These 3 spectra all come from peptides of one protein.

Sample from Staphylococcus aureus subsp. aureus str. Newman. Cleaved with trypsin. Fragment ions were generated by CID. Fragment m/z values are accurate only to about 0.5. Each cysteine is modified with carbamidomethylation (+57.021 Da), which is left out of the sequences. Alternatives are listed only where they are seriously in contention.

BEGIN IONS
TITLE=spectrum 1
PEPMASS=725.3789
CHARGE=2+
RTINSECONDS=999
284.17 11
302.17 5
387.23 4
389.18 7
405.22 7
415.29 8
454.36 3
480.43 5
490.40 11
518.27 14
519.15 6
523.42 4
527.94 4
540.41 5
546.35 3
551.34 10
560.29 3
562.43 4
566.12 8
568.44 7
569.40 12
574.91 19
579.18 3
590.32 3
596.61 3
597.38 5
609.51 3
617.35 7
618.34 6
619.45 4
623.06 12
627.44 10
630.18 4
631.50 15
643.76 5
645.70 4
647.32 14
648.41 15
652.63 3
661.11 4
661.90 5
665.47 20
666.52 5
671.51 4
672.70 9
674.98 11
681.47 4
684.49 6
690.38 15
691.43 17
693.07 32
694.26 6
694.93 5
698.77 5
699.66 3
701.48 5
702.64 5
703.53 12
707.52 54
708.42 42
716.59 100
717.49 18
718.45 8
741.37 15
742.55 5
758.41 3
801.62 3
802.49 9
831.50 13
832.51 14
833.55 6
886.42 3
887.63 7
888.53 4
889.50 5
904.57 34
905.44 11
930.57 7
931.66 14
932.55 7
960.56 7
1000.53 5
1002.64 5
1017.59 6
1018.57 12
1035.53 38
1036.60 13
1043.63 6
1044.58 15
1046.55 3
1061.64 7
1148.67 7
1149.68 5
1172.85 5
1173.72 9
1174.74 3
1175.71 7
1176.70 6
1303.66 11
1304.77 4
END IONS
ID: TSLLMYNHTNKK 99%
Interpreted peaks: 284.17: b3-H2O; 302.17: b3; 387.23: a4; 389.18: y3; 415.29: b4; 490.40: y4; 518.27: a5 or y8^2+; 546.35: b5; 574.91: y9^2+; 627.44: y5; 631.50: y10^2+; 674.98: y11^2+; 691.43: b6-H2O; 716.59: precursor-H2O^2+; 741.37: y6; 742.55: y6 isotope; 886.42: y7-H2O; 904.57: y7; 905.44: y7 isotope; 960.56: b8; 1017.59: y8-H2O; 1018.57: y8-NH3; 1035.53: y8; 1036.60: y8 isotope; 1043.63: b9-H2O; 1044.58: b9-NH3; 1061.64: b9; 1148.67: y9; 1149.68: y9 isotope; 1175.71: b10; 1176.70: b10 isotope; 1303.66: b11; 1304.77: b11 isotope

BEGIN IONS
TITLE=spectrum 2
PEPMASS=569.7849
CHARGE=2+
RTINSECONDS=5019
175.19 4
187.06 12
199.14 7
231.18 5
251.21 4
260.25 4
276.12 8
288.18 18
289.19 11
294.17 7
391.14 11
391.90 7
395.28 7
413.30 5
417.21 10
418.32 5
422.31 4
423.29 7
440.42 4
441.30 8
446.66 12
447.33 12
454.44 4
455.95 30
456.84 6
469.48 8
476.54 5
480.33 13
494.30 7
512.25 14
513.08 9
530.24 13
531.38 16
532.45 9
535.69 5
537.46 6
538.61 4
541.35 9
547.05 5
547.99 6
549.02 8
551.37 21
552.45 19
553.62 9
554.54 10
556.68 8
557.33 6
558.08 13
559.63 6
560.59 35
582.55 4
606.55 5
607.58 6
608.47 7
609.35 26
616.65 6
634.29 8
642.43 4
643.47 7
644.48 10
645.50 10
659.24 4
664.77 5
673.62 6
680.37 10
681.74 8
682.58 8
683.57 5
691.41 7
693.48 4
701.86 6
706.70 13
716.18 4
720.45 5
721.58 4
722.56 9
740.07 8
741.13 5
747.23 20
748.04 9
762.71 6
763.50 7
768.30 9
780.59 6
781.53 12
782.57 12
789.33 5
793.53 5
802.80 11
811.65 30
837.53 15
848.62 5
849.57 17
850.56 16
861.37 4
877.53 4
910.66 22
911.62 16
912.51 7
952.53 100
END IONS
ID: SVDDIEGYLK 99%
Interpreted peaks: 187.06: b2; 260.25: y2; 417.21: b4; 423.29: y3; 480.33: y4; 512.25: b5-H2O; 530.24: b5; 560.59: precursor-H2O^2+; 609.35: y5; 659.24: b6; 722.56: y6; 837.53: y7; 861.37: b8-H2O; 952.53: y8

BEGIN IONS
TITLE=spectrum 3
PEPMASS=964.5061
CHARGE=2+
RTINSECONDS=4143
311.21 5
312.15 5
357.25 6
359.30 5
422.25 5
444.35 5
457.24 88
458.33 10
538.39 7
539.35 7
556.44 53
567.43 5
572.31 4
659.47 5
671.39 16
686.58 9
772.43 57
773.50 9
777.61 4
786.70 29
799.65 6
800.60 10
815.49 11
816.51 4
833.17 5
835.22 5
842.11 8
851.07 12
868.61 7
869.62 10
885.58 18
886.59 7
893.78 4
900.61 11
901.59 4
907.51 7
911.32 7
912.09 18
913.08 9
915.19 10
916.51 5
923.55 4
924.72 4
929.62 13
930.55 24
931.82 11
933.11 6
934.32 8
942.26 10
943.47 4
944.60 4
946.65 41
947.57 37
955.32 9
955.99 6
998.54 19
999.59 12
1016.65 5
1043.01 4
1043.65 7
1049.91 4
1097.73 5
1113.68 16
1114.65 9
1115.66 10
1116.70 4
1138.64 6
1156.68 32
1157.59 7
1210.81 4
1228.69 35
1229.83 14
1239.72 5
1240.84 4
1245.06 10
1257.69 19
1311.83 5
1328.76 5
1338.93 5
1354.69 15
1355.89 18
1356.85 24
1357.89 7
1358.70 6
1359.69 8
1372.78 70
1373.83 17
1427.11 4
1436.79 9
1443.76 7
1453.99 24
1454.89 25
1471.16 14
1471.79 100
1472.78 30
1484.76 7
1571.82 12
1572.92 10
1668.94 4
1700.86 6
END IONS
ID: NLESQKDDLITDVPVNK 99%
Interpreted peaks: 357.25: b3; 444.35: b4; 457.24: y4; 458.33: y4 isotope; 538.39: y5-H2O; 539.35: y5-NH3; 556.44: y5; 572.31: b5; 671.39: y6; 772.43: y7; 773.50: y7 isotope; 786.70: y14^2+; 815.49: b7; 816.51: b7 isotope; 842.11: y15-H2O^2+; 851.07: y15^2+; 868.61: y8-NH3; 885.58: y8; 886.59: y8 isotope; 907.51: y16^2+; 930.55: b8; 998.54: y9; 999.59: y9 isotope; 1043.65: b9; 1113.68: y10; 1114.65: y10 isotope; 1138.64: b10-H2O; 1156.68: b10; 1157.59: b10 isotope; 1210.81: y11-H2O; 1228.69: y11; 1229.83: y11 isotope; 1239.72: b11-H2O; 1240.84: b11-H2O isotope; 1257.69: b11; 1338.93: y12-H2O; 1354.69: b12-H2O; 1356.85: y12; 1357.89: y12 isotope; 1372.78: b12; 1373.83: b12 isotope; 1443.76: a13; 1471.79: b13; 1472.78: b13 isotope; 1484.76: y13; 1571.82: y14; 1572.92: y14 isotope; 1700.86: y15

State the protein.
ABC transporter, substrate-binding protein (NWMN_0173, A0A0H3KDN6).

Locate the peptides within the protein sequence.
NLESQKDDLITDVPVNK (217-233), TSLLMYNHTNKK (253-264), SVDDIEGYLK (368-377).

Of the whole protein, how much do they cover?
39 of 491 residues; coverage 8%.